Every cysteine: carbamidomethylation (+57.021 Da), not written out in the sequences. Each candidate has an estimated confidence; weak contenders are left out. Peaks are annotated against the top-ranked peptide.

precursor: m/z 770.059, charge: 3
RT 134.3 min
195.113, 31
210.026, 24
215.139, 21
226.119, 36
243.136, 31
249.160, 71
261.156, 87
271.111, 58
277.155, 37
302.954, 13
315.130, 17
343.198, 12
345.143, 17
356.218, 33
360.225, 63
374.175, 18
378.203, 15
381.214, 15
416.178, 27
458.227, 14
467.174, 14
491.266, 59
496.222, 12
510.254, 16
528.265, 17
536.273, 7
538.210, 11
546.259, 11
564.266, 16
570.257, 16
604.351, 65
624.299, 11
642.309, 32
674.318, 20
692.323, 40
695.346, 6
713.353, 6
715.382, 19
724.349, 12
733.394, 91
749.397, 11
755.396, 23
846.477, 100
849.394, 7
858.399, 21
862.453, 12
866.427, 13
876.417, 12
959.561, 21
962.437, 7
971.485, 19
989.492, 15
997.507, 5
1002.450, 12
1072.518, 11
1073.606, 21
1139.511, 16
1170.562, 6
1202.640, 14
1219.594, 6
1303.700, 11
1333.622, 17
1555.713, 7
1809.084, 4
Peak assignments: y2 = 261.156, y3 = 360.225, y4 = 491.266, y5 = 604.351, y6 = 733.394, y7 = 846.477, y8 = 959.561, y9 = 1073.606, y10 = 1202.640, y11 = 1303.700, b2 = 277.155, b3 = 378.203, b5 = 564.266, b6 = 692.323, y3-NH3 = 343.198, y6-H2O = 715.382, b5-H2O = 546.259, b6-H2O = 674.318, a2 = 249.160, a5 = 536.273, LT internal = 215.139, LE internal = 243.136, GEQ internal = 315.130, TEN internal = 345.143, LLE internal = 356.218, ELM internal = 374.175, TGEQ internal = 416.178, LTEN internal = 458.227
Proposed peptides:
1) YLTGEQP(ox)SLTENLLELMVNK: 90%
Modified residues: oxidation on P7; Elemental formula: C101H166N24O35S; Calculated monoisotopic mass: 2307.1668 Da; Backbone bonds with an ion: 14 of 19; Protein match: EGF-like domain-containing protein (LOC106606371, A0A1S3S0Q1); Neutral mass: 2307.155 Da; Order not shown by the fragments: Y1-L2, G4-E5, P7-L9, N19-K20

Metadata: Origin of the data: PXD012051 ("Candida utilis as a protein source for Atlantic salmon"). The material is from Salmo salar. Proteolytic enzyme: trypsin. Spectra from Q Exactive.